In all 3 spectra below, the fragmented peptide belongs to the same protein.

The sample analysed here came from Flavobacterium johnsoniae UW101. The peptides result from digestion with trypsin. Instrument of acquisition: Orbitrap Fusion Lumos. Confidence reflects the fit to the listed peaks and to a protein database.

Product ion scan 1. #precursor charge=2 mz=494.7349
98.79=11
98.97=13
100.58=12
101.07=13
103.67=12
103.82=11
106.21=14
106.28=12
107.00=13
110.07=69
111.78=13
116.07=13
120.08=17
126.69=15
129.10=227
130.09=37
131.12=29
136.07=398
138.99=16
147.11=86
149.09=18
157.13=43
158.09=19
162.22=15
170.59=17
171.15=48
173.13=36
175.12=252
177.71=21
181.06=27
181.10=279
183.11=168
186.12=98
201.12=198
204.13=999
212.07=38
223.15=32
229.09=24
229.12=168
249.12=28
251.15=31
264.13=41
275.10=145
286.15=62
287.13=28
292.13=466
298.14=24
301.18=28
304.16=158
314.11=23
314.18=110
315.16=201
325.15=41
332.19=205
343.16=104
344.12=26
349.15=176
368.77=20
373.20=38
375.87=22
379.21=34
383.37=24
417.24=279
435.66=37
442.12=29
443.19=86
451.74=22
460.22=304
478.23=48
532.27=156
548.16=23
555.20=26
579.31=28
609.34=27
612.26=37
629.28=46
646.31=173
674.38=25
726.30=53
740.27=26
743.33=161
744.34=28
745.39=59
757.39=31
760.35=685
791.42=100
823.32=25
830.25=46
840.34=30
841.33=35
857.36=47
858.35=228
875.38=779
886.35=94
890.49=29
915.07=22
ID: LDNNDLER, 99%
Ions assigned: 175.12 y1, 304.16 y2, 417.24 y3, 532.27 y4, 646.31 y5, 760.35 y6, 875.38 y7, 229.12 b2, 343.16 b3, 158.09 y1-NH3, 286.15 y2-H2O, 287.13 y2-NH3, 629.28 y5-NH3, 743.33 y6-NH3, 857.36 y7-H2O, 858.35 y7-NH3, 325.15 b3-H2O, 555.20 b5-NH3, 201.12 a2, 315.16 a3, 229.09 internal NN, 344.12 internal DNN

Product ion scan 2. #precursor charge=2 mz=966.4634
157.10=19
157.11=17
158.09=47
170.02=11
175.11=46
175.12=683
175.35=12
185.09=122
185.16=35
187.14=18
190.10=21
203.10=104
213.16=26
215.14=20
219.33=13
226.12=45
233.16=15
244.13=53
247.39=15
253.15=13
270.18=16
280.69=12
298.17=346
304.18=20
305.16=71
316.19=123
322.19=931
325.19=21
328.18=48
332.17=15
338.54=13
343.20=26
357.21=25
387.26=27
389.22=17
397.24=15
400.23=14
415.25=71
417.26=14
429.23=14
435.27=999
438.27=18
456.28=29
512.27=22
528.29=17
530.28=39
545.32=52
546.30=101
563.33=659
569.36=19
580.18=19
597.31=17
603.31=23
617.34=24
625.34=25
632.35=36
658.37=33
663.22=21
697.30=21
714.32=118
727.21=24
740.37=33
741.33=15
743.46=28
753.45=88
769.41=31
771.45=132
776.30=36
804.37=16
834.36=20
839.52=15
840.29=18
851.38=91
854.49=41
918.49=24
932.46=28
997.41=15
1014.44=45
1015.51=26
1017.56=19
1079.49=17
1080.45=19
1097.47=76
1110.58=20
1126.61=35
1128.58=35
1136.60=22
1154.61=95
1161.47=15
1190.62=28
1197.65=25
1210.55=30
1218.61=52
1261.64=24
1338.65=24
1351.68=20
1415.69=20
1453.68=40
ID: TTLVDKIM[Oxidation]YHC[Trioxidation]QLFR, 90%
Ions assigned: 175.12 y1, 322.19 y2, 435.27 y3, 563.33 y4, 714.32 y5, 851.38 y6, 1014.44 y7, 1161.47 y8, 203.10 b2, 316.19 b3, 415.25 b4, 530.28 b5, 658.37 b6, 771.45 b7, 918.49 b8, 1218.61 b10, 157.11 y1-H2O, 158.09 y1-NH3, 304.18 y2-H2O, 305.16 y2-NH3, 417.26 y3-H2O, 545.32 y4-H2O, 546.30 y4-NH3, 697.30 y5-NH3, 834.36 y6-NH3, 997.41 y7-NH3, 1097.47 y8-CH4SO, 1210.55 y9-CH4SO, 1338.65 y10-CH4SO, 1453.68 y11-CH4SO, 185.09 b2-H2O, 298.17 b3-H2O, 397.24 b4-H2O, 512.27 b5-H2O, 753.45 b7-H2O, 854.49 b8-CH4SO, 1017.56 b9-CH4SO, 1154.61 b10-CH4SO, 175.11 a2, 387.26 a4, 743.46 a7, 1190.62 a10, 185.16 internal LV-CO, 187.14 internal TL-CO, 213.16 internal LV, 215.14 internal TL, 244.13 internal DK, 328.18 internal LVD, 343.20 internal VDK, 357.21 internal DKI, 389.22 internal KIM[Oxidation], 429.23 internal TLVD, 456.28 internal LVDK, 580.18 internal YHC[Trioxidation]Q

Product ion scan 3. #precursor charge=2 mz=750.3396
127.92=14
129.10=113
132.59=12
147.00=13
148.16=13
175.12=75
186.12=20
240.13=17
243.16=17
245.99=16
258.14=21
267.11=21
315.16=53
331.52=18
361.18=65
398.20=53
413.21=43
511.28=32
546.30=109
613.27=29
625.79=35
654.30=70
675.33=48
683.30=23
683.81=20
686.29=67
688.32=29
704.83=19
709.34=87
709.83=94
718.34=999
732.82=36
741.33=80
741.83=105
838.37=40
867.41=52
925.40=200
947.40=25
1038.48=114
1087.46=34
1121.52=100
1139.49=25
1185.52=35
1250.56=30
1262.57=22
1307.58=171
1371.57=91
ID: KGEM[Oxidation]LSM[Dioxidation]EGKGER, 90%
Ions assigned: 175.12 y1, 361.18 y3, 546.30 y5, 675.33 y6, 838.37 y7, 925.40 y8, 1038.48 y9, 1185.52 y10, 1371.57 y12, 686.29 y12^2, 186.12 b2, 315.16 b3, 1139.49 b10, 1121.52 y10-CH4SO, 1250.56 y11-CH4SO, 1307.58 y12-CH4SO, 654.30 y12-CH4SO^2, 398.20 b4-CH4SO, 511.28 b5-CH4SO, 947.40 b9-CH4SO, 718.34 precursor-CH4SO^2, 741.33 precursor-H2O^2, 741.83 precursor-NH3^2

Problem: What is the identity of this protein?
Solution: Large ribosomal subunit assembly factor BipA (bipA, A5FA32).

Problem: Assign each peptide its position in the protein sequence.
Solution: TTLVDKIMYHCQLFR (18-32), LDNNDLER (42-49), KGEMLSMEGKGER (421-433).

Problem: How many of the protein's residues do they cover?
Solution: Coverage: 36 of 598 residues, 6%.